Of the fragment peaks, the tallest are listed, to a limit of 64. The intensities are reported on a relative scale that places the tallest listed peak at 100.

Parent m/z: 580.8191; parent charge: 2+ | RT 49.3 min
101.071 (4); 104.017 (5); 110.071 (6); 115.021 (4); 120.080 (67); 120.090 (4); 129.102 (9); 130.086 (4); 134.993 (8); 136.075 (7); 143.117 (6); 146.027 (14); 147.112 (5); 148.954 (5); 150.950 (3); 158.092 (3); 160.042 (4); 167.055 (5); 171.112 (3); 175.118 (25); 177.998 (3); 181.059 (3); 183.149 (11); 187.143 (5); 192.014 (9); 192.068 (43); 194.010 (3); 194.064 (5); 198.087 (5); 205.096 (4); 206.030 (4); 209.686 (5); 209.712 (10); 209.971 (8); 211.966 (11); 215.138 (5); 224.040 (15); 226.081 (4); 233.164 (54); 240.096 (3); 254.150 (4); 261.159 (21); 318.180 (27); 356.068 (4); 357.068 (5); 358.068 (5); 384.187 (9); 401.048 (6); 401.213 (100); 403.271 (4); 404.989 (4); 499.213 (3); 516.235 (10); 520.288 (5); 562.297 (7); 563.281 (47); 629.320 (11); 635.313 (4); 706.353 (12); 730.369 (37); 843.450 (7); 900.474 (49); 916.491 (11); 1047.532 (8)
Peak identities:
120.08: F immonium
143.12: GL-CO internal
158.09: y1-NH3
171.11: GL internal
175.12: y1
187.14: LT-CO internal
205.10: FG internal
215.14: LT internal
233.16: a2
261.16: b2
318.18: b3
384.19: y3-NH3
401.21: y3
499.21: y4-NH3
516.24: y4
629.32: y5
730.37: y6
843.45: y7
900.47: y8
1047.53: y9
Call: LFGLTIDPER - 0.99
Mods: none | Calculated monoisotopic mass: 1159.6237 Da | Explained intensity: 57% | Backbone bonds with an ion: 8 of 9 | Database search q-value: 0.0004 | Precursor neutral mass: 1159.624 Da | Residues whose order the peaks leave open: P8-E9

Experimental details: The protease here was trypsin. The peptides were measured on Q Exactive HF.